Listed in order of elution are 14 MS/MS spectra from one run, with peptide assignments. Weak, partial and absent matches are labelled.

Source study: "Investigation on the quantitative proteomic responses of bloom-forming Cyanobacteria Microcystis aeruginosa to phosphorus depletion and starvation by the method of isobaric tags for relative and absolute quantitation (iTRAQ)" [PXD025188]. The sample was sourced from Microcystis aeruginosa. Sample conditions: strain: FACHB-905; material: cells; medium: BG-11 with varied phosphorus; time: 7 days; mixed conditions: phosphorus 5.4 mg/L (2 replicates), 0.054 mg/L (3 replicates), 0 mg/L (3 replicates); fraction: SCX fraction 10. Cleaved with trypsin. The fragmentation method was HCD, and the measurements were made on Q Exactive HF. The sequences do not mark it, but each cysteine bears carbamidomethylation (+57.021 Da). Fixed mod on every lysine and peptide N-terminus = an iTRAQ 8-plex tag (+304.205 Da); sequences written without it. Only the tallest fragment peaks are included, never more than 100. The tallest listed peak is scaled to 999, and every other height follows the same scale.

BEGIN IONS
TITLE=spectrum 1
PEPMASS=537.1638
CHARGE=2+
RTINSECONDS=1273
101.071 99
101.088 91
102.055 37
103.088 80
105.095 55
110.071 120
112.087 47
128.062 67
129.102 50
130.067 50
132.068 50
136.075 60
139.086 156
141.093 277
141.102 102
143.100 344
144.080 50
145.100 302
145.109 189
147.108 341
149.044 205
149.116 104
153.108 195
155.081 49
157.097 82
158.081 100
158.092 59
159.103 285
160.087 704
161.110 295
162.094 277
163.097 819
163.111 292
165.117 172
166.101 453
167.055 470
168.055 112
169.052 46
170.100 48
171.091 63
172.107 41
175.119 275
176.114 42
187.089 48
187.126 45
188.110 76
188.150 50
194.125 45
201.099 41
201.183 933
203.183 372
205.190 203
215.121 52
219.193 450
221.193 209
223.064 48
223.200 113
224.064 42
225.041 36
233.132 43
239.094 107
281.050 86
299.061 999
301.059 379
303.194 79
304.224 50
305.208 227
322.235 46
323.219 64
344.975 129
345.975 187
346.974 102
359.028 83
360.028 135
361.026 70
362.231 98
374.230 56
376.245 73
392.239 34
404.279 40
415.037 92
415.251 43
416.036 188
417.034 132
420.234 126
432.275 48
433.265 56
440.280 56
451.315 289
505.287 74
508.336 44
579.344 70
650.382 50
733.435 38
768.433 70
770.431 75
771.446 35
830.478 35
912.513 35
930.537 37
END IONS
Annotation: no assignments
Top hit: no peptide assigned
Neutral mass: 1072.313 Da

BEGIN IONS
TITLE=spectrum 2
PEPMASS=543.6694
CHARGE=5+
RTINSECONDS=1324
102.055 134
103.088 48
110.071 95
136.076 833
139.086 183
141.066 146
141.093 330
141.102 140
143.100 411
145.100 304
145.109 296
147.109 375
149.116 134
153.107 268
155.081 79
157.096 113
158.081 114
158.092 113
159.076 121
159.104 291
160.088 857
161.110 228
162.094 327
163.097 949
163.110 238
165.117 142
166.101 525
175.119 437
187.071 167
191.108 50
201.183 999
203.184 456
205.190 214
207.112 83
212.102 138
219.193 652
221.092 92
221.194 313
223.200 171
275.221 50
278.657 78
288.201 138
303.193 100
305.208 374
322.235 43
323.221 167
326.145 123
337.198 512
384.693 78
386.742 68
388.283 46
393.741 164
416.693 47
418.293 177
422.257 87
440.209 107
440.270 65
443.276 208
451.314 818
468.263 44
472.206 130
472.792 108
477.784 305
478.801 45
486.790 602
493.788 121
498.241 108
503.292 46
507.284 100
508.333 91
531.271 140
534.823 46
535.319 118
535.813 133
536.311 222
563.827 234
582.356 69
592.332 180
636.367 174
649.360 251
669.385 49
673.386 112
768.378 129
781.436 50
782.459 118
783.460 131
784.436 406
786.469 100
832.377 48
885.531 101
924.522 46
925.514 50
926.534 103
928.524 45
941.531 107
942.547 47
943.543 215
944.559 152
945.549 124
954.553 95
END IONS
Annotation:
  175.119 y1 +R
  288.201 y2 +L
  673.386 b3 +RPD
  337.198 b3++
  786.469 b4 +I
  393.741 b4++
  885.531 b5 +V
  443.276 b5++
  486.790 b6++ +S
  535.319 b7++ +P
  563.827 b8++ +G
  592.332 b9++ +G
  649.360 b10++ +N
  158.092 y1-NH3
  531.271 y4-H2O
  954.553 b6-H2O
  477.784 b6-H2O++
  212.102 PGG internal
  326.145 PGGN internal
  102.055 imm E
  136.076 imm Y
  305.208 intact tag
Top hit: RPDIVSPGGNAYGEEM[Oxidation]TATCLR [very likely, 90%]
Formula: C106[13C]7H184N33[15N]O39S2 | Matched intensity: 26% | Bonds covered: 10 of 21 | Protein: Allophycocyanin alpha chain (apcA, B0JRU9) | Location: 62-83 | Neutral mass: 2713.311 Da | Order not shown by the fragments: R1-D3, A11-C20

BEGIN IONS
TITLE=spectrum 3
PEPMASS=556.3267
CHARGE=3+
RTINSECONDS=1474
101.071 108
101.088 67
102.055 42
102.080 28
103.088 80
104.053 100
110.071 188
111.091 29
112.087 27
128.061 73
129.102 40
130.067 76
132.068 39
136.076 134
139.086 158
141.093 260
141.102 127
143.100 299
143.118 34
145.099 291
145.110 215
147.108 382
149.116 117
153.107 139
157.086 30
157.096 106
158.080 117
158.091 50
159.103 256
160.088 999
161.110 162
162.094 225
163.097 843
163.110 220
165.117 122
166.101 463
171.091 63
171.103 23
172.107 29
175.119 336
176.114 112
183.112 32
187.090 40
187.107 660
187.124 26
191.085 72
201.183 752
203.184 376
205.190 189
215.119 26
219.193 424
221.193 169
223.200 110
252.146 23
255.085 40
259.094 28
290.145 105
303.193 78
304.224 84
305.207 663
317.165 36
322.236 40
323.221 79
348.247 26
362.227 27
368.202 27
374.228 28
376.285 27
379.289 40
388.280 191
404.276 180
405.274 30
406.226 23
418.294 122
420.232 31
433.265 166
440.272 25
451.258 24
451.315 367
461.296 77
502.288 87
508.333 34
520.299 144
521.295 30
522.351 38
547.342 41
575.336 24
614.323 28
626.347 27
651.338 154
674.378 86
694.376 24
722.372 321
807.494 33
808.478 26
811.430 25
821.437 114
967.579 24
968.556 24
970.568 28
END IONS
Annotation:
  187.107 y2 +PA
  433.265 b1 +Q
  520.299 b2 +S
  651.338 b3 +M
  722.372 b4 +A
  821.437 b5 +V
  502.288 b2-H2O
  405.274 a1
  694.376 a4
  101.071 imm Q
  104.053 imm M
Top hit: QSMAVINKPA [very likely, 90%]
Formula: C59[13C]14H127N19[15N]2O20S | Matched intensity: 14% | Bonds covered: 6 of 9 | Protein: Thylakoid-associated protein (MAE_21600, B0JFX7) | Location: 83-92 | Neutral mass: 1665.958 Da | Order not shown by the fragments: I6-K8, P9-A10

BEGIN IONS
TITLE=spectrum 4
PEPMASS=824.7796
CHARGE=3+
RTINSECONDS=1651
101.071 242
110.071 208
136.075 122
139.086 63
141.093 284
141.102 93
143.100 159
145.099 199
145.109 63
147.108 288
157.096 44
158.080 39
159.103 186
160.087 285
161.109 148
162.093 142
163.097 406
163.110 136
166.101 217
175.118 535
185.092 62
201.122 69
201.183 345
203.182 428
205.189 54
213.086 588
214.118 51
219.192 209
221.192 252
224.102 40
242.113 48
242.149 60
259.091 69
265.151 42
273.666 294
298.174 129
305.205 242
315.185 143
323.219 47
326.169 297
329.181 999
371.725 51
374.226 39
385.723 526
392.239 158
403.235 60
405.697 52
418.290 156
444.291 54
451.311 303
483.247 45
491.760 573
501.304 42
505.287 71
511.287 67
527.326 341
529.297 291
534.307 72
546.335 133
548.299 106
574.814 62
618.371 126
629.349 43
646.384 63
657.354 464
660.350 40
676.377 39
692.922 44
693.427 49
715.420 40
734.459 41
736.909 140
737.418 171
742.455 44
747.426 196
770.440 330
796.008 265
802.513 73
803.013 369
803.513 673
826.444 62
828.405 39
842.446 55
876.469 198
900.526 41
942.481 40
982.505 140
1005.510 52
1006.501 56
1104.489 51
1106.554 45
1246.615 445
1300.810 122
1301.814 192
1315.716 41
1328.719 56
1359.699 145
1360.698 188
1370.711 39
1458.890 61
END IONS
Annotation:
  175.118 y1 +R
  444.291 y4 +GIV
  646.384 y6 +TT
  747.426 y7 +T
  876.469 y8 +E
  1005.510 y9 +E
  1106.554 y10 +T
  392.239 b1 +S
  529.297 b2 +H
  265.151 b2++
  657.354 b3 +Q
  329.181 b3++
  770.440 b4 +L
  385.723 b4++
  982.505 b6 +PD
  491.760 b6++
  548.299 b7++ +I
  527.326 y5-H2O
  315.185 y6-NH3++
  1246.615 y12-H2O
  1359.699 y13-H2O
  511.287 b2-H2O
  483.247 b6-NH3++
  1006.501 b16-NH3++
  501.304 a2
  326.169 LPD internal
  101.071 imm Q
  110.071 imm H
  1360.698 y13-H2O isotope
Top hit: SHQLPDIIGTTEETTTGIVR [near certain, 99%]
Formula: C99[13C]7H178N29[15N]O37 | Matched intensity: 42% | Bonds covered: 13 of 19 | Protein: Adenosylhomocysteinase (ahcY, B0JWW0) | Location: 145-164 | Neutral mass: 2471.317 Da | Order not shown by the fragments: P5-D6, I8-T10, G17-V19

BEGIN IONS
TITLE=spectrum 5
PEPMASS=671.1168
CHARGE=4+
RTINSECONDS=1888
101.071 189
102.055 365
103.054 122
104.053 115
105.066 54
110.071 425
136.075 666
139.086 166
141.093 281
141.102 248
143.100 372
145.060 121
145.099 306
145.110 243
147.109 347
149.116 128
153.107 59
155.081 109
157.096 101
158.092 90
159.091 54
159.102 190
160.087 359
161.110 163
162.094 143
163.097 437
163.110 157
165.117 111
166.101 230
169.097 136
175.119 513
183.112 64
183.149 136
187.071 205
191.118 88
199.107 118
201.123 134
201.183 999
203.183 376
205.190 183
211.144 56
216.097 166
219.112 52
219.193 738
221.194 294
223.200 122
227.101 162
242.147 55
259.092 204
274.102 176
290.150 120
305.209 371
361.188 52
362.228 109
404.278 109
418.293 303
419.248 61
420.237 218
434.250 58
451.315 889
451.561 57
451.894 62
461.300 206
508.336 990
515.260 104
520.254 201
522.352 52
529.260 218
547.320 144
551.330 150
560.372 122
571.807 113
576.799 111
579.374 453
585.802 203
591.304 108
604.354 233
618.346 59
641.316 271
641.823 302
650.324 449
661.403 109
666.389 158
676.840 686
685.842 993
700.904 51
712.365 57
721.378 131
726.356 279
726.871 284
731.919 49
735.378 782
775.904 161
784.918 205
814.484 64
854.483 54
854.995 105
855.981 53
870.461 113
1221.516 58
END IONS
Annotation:
  451.315 y1 +K
  508.336 y2 +G
  579.374 y3 +A
  420.237 b1 +D
  529.260 b8++
  585.802 b9++ +L
  650.324 b10++ +E
  685.842 b11++ +A
  735.378 b12++ +V
  784.918 b13++ +V
  520.254 b8-H2O++
  576.799 b9-H2O++
  641.316 b10-H2O++
  676.840 b11-H2O++
  775.904 b13-H2O++
  216.097 TGG internal
  274.102 SGE internal
  102.055 imm E
  110.071 imm H
  305.209 intact tag
  641.823 b10-H2O++ isotope
Top hit: DLTGGGDHLEAVVISGEFAGK picked at isotope +1 [very likely, 90%]
Formula: C104[13C]14H190N30[15N]2O38 | Matched intensity: 38% | Bonds covered: 10 of 20 | Neutral mass: 2680.438 Da (M+1 peak) | Order not shown by the fragments: L2-H8, I14-F18

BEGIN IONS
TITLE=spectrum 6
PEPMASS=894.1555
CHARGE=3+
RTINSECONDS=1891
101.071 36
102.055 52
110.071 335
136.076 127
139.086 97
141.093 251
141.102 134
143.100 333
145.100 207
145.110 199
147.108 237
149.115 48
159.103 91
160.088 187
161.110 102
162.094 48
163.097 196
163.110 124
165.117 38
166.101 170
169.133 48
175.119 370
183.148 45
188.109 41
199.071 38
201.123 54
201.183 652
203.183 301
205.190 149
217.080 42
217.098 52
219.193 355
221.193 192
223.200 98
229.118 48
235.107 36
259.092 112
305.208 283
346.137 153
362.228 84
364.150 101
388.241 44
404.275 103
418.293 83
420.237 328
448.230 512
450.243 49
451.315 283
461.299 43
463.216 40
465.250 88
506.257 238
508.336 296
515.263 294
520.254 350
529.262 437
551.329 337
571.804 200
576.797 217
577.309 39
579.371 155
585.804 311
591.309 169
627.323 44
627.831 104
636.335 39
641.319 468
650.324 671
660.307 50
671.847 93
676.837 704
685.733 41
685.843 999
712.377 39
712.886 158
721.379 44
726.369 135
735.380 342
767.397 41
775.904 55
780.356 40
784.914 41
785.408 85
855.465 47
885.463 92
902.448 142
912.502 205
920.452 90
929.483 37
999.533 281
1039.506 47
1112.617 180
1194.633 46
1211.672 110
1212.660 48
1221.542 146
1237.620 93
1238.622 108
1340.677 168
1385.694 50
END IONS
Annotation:
  451.315 y1 +K
  508.336 y2 +G
  579.371 y3 +A
  912.502 y6 +GEF
  999.533 y7 +S
  1112.617 y8 +I
  1211.672 y9 +V
  420.237 b1 +D
  920.452 b7
  529.262 b8++ +H
  585.804 b9++ +L
  650.324 b10++ +E
  685.843 b11++ +A
  735.380 b12++ +V
  784.914 b13++ +V
  929.483 y15-H2O++
  902.448 b7-H2O
  1039.506 b8-H2O
  520.254 b8-H2O++
  576.797 b9-H2O++
  641.319 b10-H2O++
  676.837 b11-H2O++
  726.369 b12-H2O++
  775.904 b13-H2O++
  201.123 IS internal
  102.055 imm E
  110.071 imm H
  305.208 intact tag
Top hit: DLTGGGDHLEAVVISGEFAGK [near certain, 99%]
Formula: C104[13C]14H190N30[15N]2O38 | Matched intensity: 45% | Bonds covered: 13 of 20 | Protein: BolA-like protein (MAE_46690, B0JUP3) | Location: 24-44 | Neutral mass: 2679.445 Da | Order not shown by the fragments: L2-D7, G16-F18

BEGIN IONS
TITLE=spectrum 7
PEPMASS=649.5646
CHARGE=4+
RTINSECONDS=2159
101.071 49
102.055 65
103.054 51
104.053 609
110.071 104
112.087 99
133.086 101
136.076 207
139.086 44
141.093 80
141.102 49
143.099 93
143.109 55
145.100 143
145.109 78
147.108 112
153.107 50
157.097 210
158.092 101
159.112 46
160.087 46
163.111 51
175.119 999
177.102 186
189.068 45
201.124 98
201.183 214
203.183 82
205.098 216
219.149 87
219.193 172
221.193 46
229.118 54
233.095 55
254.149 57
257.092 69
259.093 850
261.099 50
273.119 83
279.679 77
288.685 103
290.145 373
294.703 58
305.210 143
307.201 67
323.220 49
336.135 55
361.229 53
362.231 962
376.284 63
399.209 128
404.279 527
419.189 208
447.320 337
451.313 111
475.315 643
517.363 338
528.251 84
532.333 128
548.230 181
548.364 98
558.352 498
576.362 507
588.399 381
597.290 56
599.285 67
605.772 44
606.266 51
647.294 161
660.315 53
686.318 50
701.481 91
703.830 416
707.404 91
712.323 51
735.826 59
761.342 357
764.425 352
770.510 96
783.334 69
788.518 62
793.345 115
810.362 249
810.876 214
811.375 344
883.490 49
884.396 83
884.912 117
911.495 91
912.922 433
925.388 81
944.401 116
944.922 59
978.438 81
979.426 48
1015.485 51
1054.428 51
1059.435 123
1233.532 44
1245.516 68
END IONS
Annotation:
  175.119 y1 +R
  290.145 y2 +D
  419.189 y3 +E
  548.230 y4 +E
  647.294 y5 +V
  810.362 y6 +Y
  925.388 y7 +D
  1054.428 y8 +E
  605.772 y9++ +R
  735.826 y11++ +LM[Oxidation]
  793.345 y12++ +D
  944.922 y15++ +GFV
  362.231 b1 +G
  475.315 b2 +I
  576.362 b3 +T
  707.404 b4 +M
  764.425 b5 +G
  911.495 b6 +F
  158.092 y1-NH3
  273.119 y2-NH3
  703.830 y11-CH4SO++
  761.342 y12-CH4SO++
  912.922 y15-CH4SO++
  558.352 b3-H2O
  447.320 a2
  548.364 a3
  177.102 GF-CO internal
  189.068 MG internal
  201.124 DL-CO internal
  205.098 GF internal
  229.118 DL internal
  233.095 TM internal
  259.093 EE internal
  336.135 MGF internal
  102.055 imm E
  104.053 imm M
  112.087 imm R-NH3
  136.076 imm Y
  305.210 intact tag
Top hit: GITMGFVDLM[Oxidation]REDYVEEDR [near certain, 99%]
Formula: C104[13C]7H175N28[15N]O38S2 | Matched intensity: 62% | Bonds covered: 17 of 18 | Protein: Ribulose bisphosphate carboxylase large chain (cbbL, B0JVL8) | Location: 336-354 | Neutral mass: 2594.229 Da | Order not shown by the fragments: L9-M10

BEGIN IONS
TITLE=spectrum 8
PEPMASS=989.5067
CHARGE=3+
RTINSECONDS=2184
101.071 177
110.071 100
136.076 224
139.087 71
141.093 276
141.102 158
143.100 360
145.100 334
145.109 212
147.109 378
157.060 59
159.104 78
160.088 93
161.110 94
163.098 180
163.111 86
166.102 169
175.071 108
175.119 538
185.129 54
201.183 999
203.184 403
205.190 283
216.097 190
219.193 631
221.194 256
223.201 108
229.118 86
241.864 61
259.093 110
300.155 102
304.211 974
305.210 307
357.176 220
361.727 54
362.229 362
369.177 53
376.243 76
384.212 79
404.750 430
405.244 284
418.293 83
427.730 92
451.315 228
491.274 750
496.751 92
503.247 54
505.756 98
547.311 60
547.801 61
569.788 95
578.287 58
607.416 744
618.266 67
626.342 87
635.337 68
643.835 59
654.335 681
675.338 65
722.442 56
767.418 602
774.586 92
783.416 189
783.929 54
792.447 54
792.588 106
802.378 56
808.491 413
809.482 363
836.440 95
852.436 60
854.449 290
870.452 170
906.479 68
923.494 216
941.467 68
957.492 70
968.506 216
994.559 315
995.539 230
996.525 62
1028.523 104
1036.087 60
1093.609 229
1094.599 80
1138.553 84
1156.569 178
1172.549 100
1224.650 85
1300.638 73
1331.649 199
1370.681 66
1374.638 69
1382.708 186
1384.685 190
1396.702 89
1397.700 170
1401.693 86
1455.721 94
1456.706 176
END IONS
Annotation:
  175.119 y1 +R
  607.416 y2 +K
  304.211 y2++
  808.491 y4 +SN
  404.750 y4++
  994.559 y6 +AD
  1093.609 y7 +V
  547.311 y7++
  362.229 b1 +G
  491.274 b2 +E
  654.335 b3 +Y
  767.418 b4 +L
  854.449 b5 +S
  941.467 b6 +S
  1028.523 b7 +S
  1156.569 b8 +Q
  1384.685 b10 +LD
  1455.721 b11 +A
  1396.702 b21++
  906.479 y5-NH3
  783.416 y12-NH3++
  836.440 b5-H2O
  1138.553 b8-H2O
  626.342 a3
  157.060 SS-H2O internal
  175.071 SS internal
  185.129 AL internal
  216.097 SQ internal
  229.118 LD internal
  300.155 LDA internal
  357.176 QLD internal
  101.071 imm Q
  136.076 imm Y
  305.210 intact tag
Top hit: GEYLSSSQLDALSAM[Oxidation]VADSNKR [near certain, 99%]
Formula: C111[13C]14H208N34[15N]2O44S | Matched intensity: 47% | Bonds covered: 15 of 21 | Protein: Phycocyanin beta subunit (cpcB1, B0JHB5) | Location: 16-37 | Neutral mass: 2965.498 Da | Order not shown by the fragments: L9-D10, L12-M15, A17-D18, S19-N20

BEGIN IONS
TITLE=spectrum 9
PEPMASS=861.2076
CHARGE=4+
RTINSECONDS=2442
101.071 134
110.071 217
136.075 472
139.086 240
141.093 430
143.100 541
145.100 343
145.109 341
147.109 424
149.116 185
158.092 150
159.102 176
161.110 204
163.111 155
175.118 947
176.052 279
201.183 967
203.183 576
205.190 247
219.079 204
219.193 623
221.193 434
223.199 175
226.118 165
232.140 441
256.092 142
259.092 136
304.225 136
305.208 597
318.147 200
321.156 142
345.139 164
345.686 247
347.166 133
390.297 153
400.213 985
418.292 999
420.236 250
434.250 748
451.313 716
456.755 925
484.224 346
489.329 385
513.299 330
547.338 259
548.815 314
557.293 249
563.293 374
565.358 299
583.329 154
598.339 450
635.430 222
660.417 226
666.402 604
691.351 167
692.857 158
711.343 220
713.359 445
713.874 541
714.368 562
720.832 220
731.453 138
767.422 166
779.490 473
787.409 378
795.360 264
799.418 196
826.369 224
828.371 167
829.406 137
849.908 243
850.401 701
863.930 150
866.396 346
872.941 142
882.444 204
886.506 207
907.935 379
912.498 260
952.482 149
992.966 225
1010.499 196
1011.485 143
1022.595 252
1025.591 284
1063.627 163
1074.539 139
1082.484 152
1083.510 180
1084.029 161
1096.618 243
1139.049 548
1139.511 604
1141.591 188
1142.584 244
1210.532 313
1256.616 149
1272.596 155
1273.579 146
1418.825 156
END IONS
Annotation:
  451.313 y1 +K
  565.358 y2 +N
  666.402 y3 +T
  779.490 y4 +L
  1022.595 y7 +GSV
  420.236 b1 +D
  557.293 b2 +H
  799.418 b4 +LE
  400.213 b4++
  912.498 b5 +L
  456.755 b5++
  1025.591 b6 +I
  513.299 b6++
  1096.618 b7 +A
  548.815 b7++
  713.874 b10++ +SEN
  787.409 b11++ +F
  952.482 b15++
  583.329 b8-H2O++
  829.406 b12-NH3++
  872.941 b13-NH3++
  318.147 AVM[Oxidation] internal
  101.071 imm Q
  110.071 imm H
Top hit: DHLELIASENFTSAAVM[Oxidation]AAQGSVLTNK [near certain, 99%]
Formula: C135[13C]14H245N39[15N]2O49S | Matched intensity: 26% | Bonds covered: 14 of 26 | Protein: Serine hydroxymethyltransferase (glyA, B0JPX8) | Location: 29-55 | Neutral mass: 3440.801 Da | Order not shown by the fragments: L3-E4, S8-N10, T12-A15, V16-Q20, G21-V23

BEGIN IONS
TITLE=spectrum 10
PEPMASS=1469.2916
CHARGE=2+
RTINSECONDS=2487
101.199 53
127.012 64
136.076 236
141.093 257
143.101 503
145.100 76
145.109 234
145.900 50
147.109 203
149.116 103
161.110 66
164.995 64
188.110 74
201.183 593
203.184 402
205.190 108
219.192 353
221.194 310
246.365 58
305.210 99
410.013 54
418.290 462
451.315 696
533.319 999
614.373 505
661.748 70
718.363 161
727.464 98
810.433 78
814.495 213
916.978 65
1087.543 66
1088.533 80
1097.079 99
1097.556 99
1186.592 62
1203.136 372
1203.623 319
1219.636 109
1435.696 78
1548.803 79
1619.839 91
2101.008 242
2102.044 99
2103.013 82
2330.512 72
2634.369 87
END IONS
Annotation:
  451.315 y1 +K
  614.373 y2 +Y
  727.464 y3 +L
  814.495 y4 +S
  1219.636 y8
  1097.079 y16++
  1203.136 y18++ +PD
  418.290 b1 +I
  533.319 b2 +D
  1435.696 b9
  1548.803 b10 +I
  1619.839 b11 +A
  810.433 b11++
  916.978 b14++ +VGG
  1097.556 b17-NH3++
  136.076 imm Y
  305.210 intact tag
Top hit: IDPDRIEEYIAVGGYQSLYK [near certain, 99%]
Formula: C120[13C]14H209N31[15N]2O40 | Matched intensity: 47% | Bonds covered: 12 of 19 | Protein: Bidirectional hydrogenase diaphorase subunit (hoxF, B0JFG9) | Location: 127-146 | Neutral mass: 2936.569 Da | Order not shown by the fragments: P3-D4, R5-Y9, Y15-Q16

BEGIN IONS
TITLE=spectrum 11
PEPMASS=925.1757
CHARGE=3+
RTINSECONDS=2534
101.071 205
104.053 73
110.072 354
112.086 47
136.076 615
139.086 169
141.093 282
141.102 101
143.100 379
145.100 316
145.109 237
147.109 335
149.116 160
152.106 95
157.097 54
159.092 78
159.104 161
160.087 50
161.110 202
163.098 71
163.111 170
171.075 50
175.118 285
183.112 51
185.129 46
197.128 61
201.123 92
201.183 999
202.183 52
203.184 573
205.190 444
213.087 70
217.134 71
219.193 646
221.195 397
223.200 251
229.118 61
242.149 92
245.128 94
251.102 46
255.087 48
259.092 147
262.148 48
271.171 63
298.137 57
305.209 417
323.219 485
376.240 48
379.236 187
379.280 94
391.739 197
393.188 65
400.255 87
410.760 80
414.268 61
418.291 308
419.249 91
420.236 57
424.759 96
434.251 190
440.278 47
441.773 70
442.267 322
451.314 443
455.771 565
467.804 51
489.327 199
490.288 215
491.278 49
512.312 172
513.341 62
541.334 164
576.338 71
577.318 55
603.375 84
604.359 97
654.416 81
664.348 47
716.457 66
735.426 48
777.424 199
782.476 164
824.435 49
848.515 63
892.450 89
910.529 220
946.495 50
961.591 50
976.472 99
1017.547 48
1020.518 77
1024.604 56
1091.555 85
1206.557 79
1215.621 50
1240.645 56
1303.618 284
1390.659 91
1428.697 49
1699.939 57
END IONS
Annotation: no assignments
Top hit: unassigned
Neutral mass: 2772.505 Da

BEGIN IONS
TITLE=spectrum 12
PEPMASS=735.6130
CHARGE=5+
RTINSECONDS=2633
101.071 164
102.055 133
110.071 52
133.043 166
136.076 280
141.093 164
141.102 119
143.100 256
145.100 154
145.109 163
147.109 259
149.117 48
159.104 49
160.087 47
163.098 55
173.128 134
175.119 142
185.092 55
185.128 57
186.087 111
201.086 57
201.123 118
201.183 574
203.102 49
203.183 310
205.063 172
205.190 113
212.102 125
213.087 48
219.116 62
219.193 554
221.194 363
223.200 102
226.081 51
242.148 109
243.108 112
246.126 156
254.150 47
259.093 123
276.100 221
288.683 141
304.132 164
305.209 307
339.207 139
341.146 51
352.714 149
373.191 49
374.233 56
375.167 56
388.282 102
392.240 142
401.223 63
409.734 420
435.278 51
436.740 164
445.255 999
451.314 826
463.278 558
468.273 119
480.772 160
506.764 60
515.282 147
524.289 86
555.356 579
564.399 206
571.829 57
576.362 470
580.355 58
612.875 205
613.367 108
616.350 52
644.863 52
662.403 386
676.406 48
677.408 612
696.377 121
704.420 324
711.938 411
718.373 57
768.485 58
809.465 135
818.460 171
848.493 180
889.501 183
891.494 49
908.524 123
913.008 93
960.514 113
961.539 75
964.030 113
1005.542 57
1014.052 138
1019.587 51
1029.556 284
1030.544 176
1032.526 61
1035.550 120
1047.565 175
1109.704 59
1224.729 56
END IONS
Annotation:
  451.314 y1 +K
  580.355 y2 +E
  677.408 y3 +P
  339.207 y3++
  1109.704 y4 +K
  555.356 y4++
  1224.729 y5 +D
  662.403 y6++ +V
  711.938 y7++ +V
  768.485 y8++ +I
  848.493 y9++ +C
  913.008 y10++ +E
  1014.052 y12++ +TT
  392.240 b1 +S
  463.278 b2 +A
  576.362 b3 +L
  704.420 b4 +Q
  818.460 b5 +N
  889.501 b6 +A
  1047.565 b8 +AS
  1005.542 y12-NH3++
  1029.556 b8-H2O
  1030.544 b8-NH3
  242.148 IAG internal
  276.100 AGM[Oxidation] internal
  304.132 GM[Oxidation]V internal
  375.167 AGM[Oxidation]V internal
  101.071 imm Q
  102.055 imm E
  133.043 imm C(cam)
  305.209 intact tag
Top hit: SALQNAASIAGM[Oxidation]VLTTECIVVDKPEK [near certain, 99%]
Formula: C138[13C]21H273N40[15N]3O50S2 | Matched intensity: 43% | Bonds covered: 18 of 25 | Protein: Chaperonin GroEL (groEL1, B0JUI2) | Location: 502-527 | Neutral mass: 3673.029 Da | Order not shown by the fragments: A7-S8, I9-L14

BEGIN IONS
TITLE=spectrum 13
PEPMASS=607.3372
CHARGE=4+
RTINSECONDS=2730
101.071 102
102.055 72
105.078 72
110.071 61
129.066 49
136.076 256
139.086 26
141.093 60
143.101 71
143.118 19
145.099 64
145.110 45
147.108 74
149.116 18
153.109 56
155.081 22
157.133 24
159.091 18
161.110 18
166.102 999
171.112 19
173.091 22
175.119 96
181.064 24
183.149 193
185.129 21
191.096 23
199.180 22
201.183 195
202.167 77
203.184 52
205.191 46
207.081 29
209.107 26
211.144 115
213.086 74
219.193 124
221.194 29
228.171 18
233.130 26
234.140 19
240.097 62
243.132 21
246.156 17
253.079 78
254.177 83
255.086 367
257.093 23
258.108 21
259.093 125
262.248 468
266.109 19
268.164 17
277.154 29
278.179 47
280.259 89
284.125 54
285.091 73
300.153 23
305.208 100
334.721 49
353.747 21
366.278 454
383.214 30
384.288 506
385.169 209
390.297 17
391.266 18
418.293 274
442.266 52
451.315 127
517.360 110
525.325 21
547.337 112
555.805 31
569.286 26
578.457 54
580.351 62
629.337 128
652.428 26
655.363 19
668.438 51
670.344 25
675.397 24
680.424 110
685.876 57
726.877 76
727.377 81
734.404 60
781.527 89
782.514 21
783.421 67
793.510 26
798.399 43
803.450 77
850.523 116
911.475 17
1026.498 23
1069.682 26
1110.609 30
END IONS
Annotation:
  175.119 y1 +R
  246.156 y2 +A
  383.214 y3 +H
  569.286 y4 +W
  670.344 y5 +T
  798.399 y6 +Q
  911.475 y7 +I
  1026.498 y8 +D
  418.293 b1 +L
  547.337 b2 +E
  675.397 b3 +Q
  803.450 b4 +Q
  390.297 a1
  101.071 imm Q
  102.055 imm E
  110.071 imm H
  159.091 imm W
Top hit: LEQQILATAQDIQTWHAR [very likely, 90%]
Formula: C100[13C]7H172N31[15N]O32 | Matched intensity: 12% | Bonds covered: 12 of 17 | Protein: TIGR04376 family protein (MAE_28220, B0JJK2) | Location: 56-73 | Neutral mass: 2425.320 Da | Order not shown by the fragments: I5-Q10

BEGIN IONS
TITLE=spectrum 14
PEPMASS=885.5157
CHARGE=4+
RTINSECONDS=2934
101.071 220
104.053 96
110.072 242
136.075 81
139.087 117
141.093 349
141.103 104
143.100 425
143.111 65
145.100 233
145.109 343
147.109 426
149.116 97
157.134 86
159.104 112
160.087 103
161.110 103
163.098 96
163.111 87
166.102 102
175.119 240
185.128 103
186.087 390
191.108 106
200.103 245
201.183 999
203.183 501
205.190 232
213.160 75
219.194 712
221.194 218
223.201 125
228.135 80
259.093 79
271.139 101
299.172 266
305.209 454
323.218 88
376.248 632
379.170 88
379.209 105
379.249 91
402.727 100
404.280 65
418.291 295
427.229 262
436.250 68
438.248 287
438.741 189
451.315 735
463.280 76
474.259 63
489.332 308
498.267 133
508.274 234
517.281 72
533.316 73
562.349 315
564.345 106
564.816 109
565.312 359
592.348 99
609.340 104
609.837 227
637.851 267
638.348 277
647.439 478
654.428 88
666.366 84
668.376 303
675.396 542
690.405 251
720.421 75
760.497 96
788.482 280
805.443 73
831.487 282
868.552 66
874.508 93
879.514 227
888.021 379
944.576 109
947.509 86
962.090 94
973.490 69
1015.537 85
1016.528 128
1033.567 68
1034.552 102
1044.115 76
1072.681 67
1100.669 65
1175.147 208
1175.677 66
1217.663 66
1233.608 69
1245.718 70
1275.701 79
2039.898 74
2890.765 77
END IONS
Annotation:
  451.315 y1 +K
  647.439 y3 +PV
  654.428 y6++ +VEK
  760.497 y8++ +LV
  463.280 b2 +SA
  562.349 b3 +V
  690.405 b4 +Q
  1033.567 b8
  1217.663 b10 +IA
  1015.537 b8-H2O
  1016.528 b8-NH3
  101.071 imm Q
  104.053 imm M
  305.209 intact tag
Top hit: SAVQNAASIAGMVLTTEALVVEKPVK [very likely, 90%]
Formula: C136[13C]21H272N39[15N]3O46S | Matched intensity: 16% | Bonds covered: 9 of 25 | Protein: Chaperonin GroEL (groEL2, B0JMZ9) | Location: 504-529 | Neutral mass: 3538.034 Da | Order not shown by the fragments: S1-A2, N5-S8, I9-A10, G11-A18, L19-V20, V21-K23, P24-V25